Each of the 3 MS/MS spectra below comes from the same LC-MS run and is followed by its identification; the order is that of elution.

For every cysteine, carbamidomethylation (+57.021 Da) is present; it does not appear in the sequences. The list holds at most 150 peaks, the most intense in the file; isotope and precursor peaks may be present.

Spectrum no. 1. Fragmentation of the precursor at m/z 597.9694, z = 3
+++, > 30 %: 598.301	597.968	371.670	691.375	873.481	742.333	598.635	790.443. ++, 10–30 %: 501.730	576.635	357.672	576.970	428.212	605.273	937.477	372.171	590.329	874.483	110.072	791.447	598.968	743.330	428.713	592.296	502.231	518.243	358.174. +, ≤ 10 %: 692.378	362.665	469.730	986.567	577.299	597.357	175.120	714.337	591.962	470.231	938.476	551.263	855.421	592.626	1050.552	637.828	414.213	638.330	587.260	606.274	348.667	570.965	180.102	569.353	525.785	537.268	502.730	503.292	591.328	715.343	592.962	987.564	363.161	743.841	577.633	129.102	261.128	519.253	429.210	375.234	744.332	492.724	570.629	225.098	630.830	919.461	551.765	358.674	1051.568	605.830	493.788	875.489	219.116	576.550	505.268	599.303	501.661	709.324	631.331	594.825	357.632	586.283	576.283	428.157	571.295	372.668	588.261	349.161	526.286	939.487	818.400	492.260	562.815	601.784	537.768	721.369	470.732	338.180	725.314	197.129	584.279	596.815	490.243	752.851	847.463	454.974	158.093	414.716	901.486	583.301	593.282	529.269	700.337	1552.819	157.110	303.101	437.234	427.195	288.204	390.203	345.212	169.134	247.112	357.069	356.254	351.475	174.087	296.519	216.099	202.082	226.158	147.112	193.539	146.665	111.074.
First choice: RMTESHLM[Oxidation]VTSQSLR (prob. 0.99)
Interpreted peaks: [(175.120, "y1"), (288.204, "y2"), (375.234, "y3"), (503.292, "y4"), (590.329, "y5"), (691.375, "y6"), (790.443, "y7"), (937.477, "y8"), (1050.552, "y9"), (525.785, "y9^2"), (637.828, "y11^2"), (818.400, "y14^2"), (518.243, "b4"), (605.273, "b5"), (742.333, "b6"), (371.670, "b6^2"), (855.421, "b7"), (428.212, "b7^2"), (501.730, "b8^2"), (551.263, "b9^2"), (601.784, "b10^2"), (752.851, "b13^2"), (157.110, "y1-H2O"), (158.093, "y1-NH3"), (873.481, "y8-CH4SO"), (919.461, "y8-H2O"), (986.567, "y9-CH4SO"), (493.788, "y9-CH4SO^2"), (605.830, "y11-CH4SO^2"), (587.260, "b5-H2O"), (725.314, "b6-NH3"), (362.665, "b6-H2O^2"), (363.161, "b6-NH3^2"), (492.724, "b8-H2O^2"), (593.282, "b10-NH3^2"), (743.841, "b13-H2O^2"), (490.243, "a4"), (714.337, "a6"), (576.635, "p-CH4SO^3"), (591.962, "p-H2O^3"), (592.296, "p-NH3^3"), (597.968, "p^3"), (216.099, "int SQ"), (219.116, "int M[Oxidation]V-CO"), (225.098, "int SH"), (247.112, "int M[Oxidation]V"), (261.128, "int LM[Oxidation]"), (338.180, "int SHL"), (110.072, "immonium H"), (111.074, "immonium H 13C"), (372.171, "b6^2 13C"), (428.713, "b7^2 13C"), (502.231, "b8^2 13C"), (502.730, "b8^2 13C2"), (526.286, "y9^2 13C"), (551.765, "b9^2 13C"), (576.970, "p-CH4SO^3 13C"), (577.299, "p-CH4SO^3 13C2"), (577.633, "p-CH4SO^3 13C3"), (588.261, "b5-H2O 13C"), (591.328, "y5 13C"), (592.626, "p-NH3^3 13C"), (592.962, "p-NH3^3 13C2"), (598.301, "p^3 13C"), (598.635, "p^3 13C2"), (598.968, "p^3 13C3"), (606.274, "b5 13C"), (638.330, "y11^2 13C"), (692.378, "y6 13C"), (715.343, "a6 13C"), (743.330, "b6 13C"), (744.332, "b6 13C2"), (791.447, "y7 13C"), (874.483, "y8-CH4SO 13C"), (875.489, "y8-CH4SO 13C2"), (938.476, "y8 13C"), (939.487, "y8 13C2"), (987.564, "y9-CH4SO 13C")]

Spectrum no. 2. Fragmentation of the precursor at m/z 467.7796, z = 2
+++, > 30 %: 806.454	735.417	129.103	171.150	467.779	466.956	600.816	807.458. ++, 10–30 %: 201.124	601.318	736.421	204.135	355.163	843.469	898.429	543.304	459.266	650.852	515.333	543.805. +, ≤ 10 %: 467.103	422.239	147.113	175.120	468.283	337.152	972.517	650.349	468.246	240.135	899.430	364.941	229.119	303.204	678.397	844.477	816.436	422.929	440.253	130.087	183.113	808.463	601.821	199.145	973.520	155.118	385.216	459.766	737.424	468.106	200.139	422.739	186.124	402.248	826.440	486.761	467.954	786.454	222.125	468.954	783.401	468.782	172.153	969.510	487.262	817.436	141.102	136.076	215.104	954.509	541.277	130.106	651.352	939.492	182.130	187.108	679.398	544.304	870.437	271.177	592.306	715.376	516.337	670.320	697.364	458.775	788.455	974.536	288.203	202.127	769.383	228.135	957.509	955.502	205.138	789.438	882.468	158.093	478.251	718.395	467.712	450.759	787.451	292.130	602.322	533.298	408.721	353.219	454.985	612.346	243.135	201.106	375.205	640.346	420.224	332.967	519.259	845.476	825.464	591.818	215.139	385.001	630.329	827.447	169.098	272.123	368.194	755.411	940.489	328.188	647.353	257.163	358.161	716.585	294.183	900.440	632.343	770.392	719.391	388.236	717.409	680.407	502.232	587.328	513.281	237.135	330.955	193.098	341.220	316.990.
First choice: KAGYLNLR (prob. 0.99)
Interpreted peaks: [(175.120, "y1"), (288.203, "y2"), (402.248, "y3"), (515.333, "y4"), (678.397, "y5"), (735.417, "y6"), (806.454, "y7"), (200.139, "b2"), (257.163, "b3"), (420.224, "b4"), (647.353, "b6"), (158.093, "y1-NH3"), (271.177, "y2-NH3"), (385.216, "y3-NH3"), (718.395, "y6-NH3"), (789.438, "y7-NH3"), (182.130, "b2-H2O"), (183.113, "b2-NH3"), (240.135, "b3-NH3"), (630.329, "b6-NH3"), (458.775, "p-H2O^2"), (459.266, "p-NH3^2"), (467.779, "p^2"), (292.130, "int AGY"), (341.220, "int LNL"), (136.076, "immonium Y"), (459.766, "p-NH3^2 13C"), (516.337, "y4 13C"), (679.398, "y5 13C"), (680.407, "y5 13C2"), (736.421, "y6 13C"), (737.424, "y6 13C2"), (807.458, "y7 13C"), (808.463, "y7 13C2")]

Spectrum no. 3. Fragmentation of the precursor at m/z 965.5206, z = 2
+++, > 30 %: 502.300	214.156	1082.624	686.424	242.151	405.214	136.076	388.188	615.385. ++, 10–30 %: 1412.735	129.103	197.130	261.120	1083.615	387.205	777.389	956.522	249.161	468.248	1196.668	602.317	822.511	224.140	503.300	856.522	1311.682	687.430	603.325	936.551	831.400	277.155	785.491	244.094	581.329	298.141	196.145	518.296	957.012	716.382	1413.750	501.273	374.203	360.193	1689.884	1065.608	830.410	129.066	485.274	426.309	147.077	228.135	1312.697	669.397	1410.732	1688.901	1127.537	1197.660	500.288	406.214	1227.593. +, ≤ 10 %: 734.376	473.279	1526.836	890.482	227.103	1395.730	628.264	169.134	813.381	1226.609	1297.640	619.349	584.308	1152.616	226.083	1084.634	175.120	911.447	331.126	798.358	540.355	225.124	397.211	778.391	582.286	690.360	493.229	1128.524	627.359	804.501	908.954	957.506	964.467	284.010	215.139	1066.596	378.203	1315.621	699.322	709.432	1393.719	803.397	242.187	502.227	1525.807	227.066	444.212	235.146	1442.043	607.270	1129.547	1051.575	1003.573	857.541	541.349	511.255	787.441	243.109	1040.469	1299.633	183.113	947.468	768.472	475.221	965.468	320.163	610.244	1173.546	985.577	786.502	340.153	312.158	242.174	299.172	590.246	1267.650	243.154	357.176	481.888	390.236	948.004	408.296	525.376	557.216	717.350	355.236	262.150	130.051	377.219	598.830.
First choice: QIYLTDNPEAVAIKLNQ (prob. 0.99)
Interpreted peaks: [(147.077, "y1"), (261.120, "y2"), (374.203, "y3"), (502.300, "y4"), (615.385, "y5"), (686.424, "y6"), (785.491, "y7"), (856.522, "y8"), (985.577, "y9"), (1082.624, "y10"), (1196.668, "y11"), (598.830, "y11^2"), (1311.682, "y12"), (1412.735, "y13"), (1525.807, "y14"), (1688.901, "y15"), (242.151, "b2"), (405.214, "b3"), (518.296, "b4"), (619.349, "b5"), (734.376, "b6"), (129.066, "y1-H2O"), (130.051, "y1-NH3"), (243.109, "y2-H2O"), (244.094, "y2-NH3"), (357.176, "y3-NH3"), (485.274, "y4-NH3"), (669.397, "y6-NH3"), (768.472, "y7-NH3"), (1065.608, "y10-NH3"), (1395.730, "y13-NH3"), (224.140, "b2-H2O"), (225.124, "b2-NH3"), (387.205, "b3-H2O"), (388.188, "b3-NH3"), (500.288, "b4-H2O"), (501.273, "b4-NH3"), (602.317, "b5-NH3"), (717.350, "b6-NH3"), (830.410, "b7-H2O"), (831.400, "b7-NH3"), (1127.537, "b10-H2O"), (1128.524, "b10-NH3"), (1226.609, "b11-H2O"), (1227.593, "b11-NH3"), (1297.640, "b12-H2O"), (1410.732, "b13-H2O"), (214.156, "a2"), (377.219, "a3"), (956.522, "p-H2O^2"), (957.012, "p-NH3^2"), (197.130, "int LT-H2O"), (215.139, "int LT"), (227.103, "int PE"), (228.135, "int LN"), (242.187, "int IK"), (249.161, "int IY-CO"), (277.155, "int IY"), (298.141, "int PEA"), (331.126, "int TDN"), (355.236, "int AVAI"), (360.193, "int YLT-H2O"), (378.203, "int YLT"), (397.211, "int PEAV"), (426.309, "int AIKL"), (444.212, "int LTDN"), (468.248, "int PEAVA"), (493.229, "int YLTD"), (581.329, "int PEAVAI"), (136.076, "immonium Y"), (406.214, "b3 13C"), (503.300, "y4 13C"), (687.430, "y6 13C"), (957.506, "p-NH3^2 13C"), (1413.750, "y13 13C")]

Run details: The origin of the sample is Homo sapiens. For these spectra the fragmentation method was HCD.